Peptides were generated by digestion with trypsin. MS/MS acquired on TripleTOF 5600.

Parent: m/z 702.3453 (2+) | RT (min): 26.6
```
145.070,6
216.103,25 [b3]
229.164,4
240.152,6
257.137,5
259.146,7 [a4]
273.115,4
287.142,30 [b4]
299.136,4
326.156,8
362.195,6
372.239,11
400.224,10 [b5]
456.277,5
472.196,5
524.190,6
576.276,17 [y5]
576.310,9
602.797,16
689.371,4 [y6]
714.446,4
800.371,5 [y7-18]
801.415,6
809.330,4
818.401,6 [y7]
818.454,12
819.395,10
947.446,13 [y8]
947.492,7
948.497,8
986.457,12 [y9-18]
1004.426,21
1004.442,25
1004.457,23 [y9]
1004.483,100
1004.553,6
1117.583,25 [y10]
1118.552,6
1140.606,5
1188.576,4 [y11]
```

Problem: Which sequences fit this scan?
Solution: {"SGAAIGEELSQGER": "99%"}

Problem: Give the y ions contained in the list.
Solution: y5, y6, y7, y8, y9, y10 and y11.

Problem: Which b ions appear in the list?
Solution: b3, b4 and b5.